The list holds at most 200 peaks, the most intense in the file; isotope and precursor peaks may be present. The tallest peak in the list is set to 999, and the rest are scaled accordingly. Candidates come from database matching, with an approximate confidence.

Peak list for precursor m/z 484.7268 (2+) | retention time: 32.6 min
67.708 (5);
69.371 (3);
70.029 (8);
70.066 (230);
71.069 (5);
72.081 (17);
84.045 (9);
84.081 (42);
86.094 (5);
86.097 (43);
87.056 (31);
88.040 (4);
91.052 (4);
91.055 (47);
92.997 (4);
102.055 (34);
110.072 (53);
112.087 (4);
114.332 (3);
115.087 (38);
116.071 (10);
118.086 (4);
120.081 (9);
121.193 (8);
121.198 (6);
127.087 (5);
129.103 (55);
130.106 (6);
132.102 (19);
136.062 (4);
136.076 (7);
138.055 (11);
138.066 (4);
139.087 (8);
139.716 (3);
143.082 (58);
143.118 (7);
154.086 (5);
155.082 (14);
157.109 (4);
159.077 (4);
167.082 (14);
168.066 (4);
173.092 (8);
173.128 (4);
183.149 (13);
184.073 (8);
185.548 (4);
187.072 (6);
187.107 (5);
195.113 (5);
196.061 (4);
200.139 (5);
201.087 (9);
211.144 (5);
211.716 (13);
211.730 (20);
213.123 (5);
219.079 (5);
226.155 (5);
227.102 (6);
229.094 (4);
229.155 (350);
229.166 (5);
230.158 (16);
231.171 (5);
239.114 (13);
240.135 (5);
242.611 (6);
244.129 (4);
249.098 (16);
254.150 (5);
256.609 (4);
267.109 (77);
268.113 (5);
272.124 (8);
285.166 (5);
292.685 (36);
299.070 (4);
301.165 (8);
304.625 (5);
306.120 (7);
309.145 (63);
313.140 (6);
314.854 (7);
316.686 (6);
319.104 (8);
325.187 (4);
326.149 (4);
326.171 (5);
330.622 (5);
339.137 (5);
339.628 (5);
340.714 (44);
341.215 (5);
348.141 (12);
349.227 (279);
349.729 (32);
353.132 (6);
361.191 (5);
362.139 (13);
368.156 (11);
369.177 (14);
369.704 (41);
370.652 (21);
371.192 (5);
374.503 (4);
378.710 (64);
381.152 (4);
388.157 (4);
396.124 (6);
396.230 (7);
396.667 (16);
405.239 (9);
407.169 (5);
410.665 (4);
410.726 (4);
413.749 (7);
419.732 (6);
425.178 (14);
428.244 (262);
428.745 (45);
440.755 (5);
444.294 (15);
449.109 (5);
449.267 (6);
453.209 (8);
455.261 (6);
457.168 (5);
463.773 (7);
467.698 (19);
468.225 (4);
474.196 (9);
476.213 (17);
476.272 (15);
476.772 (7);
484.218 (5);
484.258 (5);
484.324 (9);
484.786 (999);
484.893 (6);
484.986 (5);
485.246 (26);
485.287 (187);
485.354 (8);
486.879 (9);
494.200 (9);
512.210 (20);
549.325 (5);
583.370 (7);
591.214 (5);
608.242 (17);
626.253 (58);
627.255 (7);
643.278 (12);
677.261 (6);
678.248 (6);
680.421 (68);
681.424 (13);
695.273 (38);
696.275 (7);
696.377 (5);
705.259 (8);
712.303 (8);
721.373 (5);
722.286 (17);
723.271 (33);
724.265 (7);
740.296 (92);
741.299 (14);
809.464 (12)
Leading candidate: HETGSNNPL - confident, 99%
Mass error: +3.2 ppm | Species: Homo sapiens | Observed mass: 967.439 Da
Peak annotations: imm P at 70.07, imm P isotope at 71.07, imm E-H2O at 84.05, imm L/I at 86.10, imm N at 87.06, imm E at 102.06, imm H at 110.07, y1 at 132.10, y2-H2O at 211.14, y2 at 229.16, y2 isotope at 230.16, a2 at 239.11, b2-H2O at 249.10, b5 2+ at 256.61, b2 at 267.11, b2 isotope at 268.11, b6-H2O 2+ at 304.63, y3-H2O at 325.19, int NNP at 326.15, y3-NH3 at 326.17, b7-NH3 2+ at 362.14, b3 at 368.16, b7 2+ at 370.65, b4-H2O at 407.17, b8-NH3 2+ at 410.67, b4 at 425.18, parent-NH3 2+ at 476.21, a5 at 484.22, b5-H2O at 494.20, b5 at 512.21, b6-H2O at 608.24, b6 at 626.25, b6 isotope at 627.26, a7 at 712.30, b7-H2O at 722.29, b7-NH3 at 723.27, b7 at 740.30, b7 isotope at 741.30

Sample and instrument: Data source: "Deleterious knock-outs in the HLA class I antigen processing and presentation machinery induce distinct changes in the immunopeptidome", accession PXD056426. Species: Homo sapiens. Conditions of this sample: strain: HAP1; material: cultured cells; extract: HLA class I immunopeptides (W6/32 immunoprecipitation). Protease: none. Which instrument and fragmentation? Q Exactive HF and HCD.